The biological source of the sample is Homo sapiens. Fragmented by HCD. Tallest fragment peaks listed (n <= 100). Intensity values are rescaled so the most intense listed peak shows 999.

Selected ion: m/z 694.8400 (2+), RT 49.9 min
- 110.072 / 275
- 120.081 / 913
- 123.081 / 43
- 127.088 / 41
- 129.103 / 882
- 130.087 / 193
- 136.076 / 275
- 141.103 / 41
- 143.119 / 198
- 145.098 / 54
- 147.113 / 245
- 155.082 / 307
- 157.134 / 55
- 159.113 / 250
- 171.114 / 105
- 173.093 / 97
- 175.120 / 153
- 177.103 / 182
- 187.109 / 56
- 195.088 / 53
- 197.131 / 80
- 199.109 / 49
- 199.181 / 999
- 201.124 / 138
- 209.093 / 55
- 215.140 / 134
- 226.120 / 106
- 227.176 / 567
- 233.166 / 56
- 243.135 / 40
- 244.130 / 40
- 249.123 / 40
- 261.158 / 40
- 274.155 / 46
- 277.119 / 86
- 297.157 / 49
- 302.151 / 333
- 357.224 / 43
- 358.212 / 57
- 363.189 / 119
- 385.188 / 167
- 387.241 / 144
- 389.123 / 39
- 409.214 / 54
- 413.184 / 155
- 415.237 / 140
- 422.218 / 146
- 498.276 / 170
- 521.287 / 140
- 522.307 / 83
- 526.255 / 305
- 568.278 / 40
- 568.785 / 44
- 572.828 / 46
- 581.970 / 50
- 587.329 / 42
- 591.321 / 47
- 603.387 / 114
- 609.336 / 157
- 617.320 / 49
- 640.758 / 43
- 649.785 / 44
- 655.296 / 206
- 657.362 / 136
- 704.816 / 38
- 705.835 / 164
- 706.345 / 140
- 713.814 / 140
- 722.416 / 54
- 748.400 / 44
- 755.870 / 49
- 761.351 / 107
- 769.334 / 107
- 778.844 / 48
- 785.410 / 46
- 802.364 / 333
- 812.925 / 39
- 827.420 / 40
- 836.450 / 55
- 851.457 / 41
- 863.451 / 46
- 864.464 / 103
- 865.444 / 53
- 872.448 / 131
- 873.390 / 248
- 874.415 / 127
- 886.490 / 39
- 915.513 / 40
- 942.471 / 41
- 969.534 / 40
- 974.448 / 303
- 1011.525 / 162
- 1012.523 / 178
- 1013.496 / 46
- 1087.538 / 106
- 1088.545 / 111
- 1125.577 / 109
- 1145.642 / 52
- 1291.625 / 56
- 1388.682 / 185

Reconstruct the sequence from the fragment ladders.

The 2+ precursor at m/z 694.8400 corresponds to a neutral mass of 1387.665 Da.

y ladder as read from the C-terminus, with water plus a proton (19.018) as the base:
y1 147.113: +128.095 = K
y3 363.189: +216.076 = possibly D + T, or E + S
y4 526.255: +163.066 = Y
y5 655.296: +129.041 = E
y6 802.364: +147.068 = F
y8 974.448: +172.084 = possibly A + T
y9 1087.538: +113.090 = L/I
y11 1291.625: +204.087 = possibly F + G
From the last y ion up to MH+: 97.05 = P

The b series goes from the N-terminus, and its starting value is a proton (1.007):
b2 155.082: +154.075 = possibly G + P
b3 302.151: +147.069 = F
b4 415.237: +113.086 = L/I

Joining the ladders at b 155.082 and y 1291.625: 57.03 = G

Putting the steps together: PGFL[172.084 Da]FEY[216.076 Da]K. This is not a full sequence. L stands for leucine or isoleucine, which have the same mass.

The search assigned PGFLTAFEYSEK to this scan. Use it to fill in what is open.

TA weighs 172.085, for the gap of 172.084.
SE weighs 216.075, for the gap of 216.076.
Total: 1387.666 Da calculated, 1387.665 Da from the precursor.

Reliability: 0.99
What each peak is: imm. F 120.081, a2 127.088, y1-H2O 129.103, y1-NH3 130.087, imm. Y 136.076, y1 147.113, b2 155.082, a3 274.155, b3 302.151, y3 363.189, a4 387.241, b4 415.237, b5-H2O 498.276, y4 526.255, y5 655.296, y6 802.364, y8 974.448, y9 1087.538, y9 iso1 1088.545, y11 1291.625, precursor 1388.682